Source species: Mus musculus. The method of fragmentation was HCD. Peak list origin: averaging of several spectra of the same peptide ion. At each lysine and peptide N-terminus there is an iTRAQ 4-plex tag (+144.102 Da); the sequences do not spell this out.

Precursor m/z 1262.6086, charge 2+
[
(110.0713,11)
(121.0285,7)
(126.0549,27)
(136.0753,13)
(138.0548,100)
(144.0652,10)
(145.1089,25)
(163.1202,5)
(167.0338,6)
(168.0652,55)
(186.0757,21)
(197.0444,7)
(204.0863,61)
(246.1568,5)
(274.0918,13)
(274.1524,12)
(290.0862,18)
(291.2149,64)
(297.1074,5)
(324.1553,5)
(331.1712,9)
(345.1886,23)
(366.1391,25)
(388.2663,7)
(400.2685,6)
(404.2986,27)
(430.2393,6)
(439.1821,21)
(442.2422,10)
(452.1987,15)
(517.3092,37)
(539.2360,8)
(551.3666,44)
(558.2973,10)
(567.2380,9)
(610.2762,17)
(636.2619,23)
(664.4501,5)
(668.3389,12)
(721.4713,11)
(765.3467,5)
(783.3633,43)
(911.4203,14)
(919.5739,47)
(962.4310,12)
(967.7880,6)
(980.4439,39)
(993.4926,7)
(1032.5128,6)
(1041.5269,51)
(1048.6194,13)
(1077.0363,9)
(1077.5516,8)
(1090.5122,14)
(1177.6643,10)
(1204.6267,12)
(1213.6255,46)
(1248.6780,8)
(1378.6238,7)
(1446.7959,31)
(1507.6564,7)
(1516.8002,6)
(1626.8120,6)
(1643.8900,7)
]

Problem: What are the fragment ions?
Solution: 291.2149 is y1+, 1041.5269 is y18-H3PO4++, 919.5739 is y7+, 1213.6255 is prec-H3PO4++, 551.3666 is y3+, 783.3633 is b6+, 980.4439 is b8-H3PO4+, 1446.7959 is y12+, 404.2986 is y2+, 145.1089 is intact tag, 345.1886 is b2+, 439.1821 is PPED internal, 1090.5122 is y18++, 911.4203 is b7+, 1048.6194 is y8+, 274.1524 is b1+, 668.3389 is b5+, 721.4713 is y5+, 1177.6643 is y9+, 442.2422 is b3+, 567.2380 is PPEDQ internal, 1077.0363 is y19-H3PO4++, 1077.5516 is y19-H3PO4++ isotope, 1643.8900 is y14-H3PO4+, 1507.6564 is b13-H3PO4+, 1378.6238 is b12-H3PO4+, 664.4501 is y4+, 765.3467 is b6-H2O+, 246.1568 is a1+, 324.1553 is PPE internal

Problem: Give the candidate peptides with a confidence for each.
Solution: EAPPEDQS[+79.9663]PTAEEPTGIFLK
Posterior probability: 99%

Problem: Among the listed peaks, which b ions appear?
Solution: b1, b2, b3, b5, b6 and b7.

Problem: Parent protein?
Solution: Myosin-binding protein C, fast-type (Mybpc2, Q5XKE0), residues 33 to 52.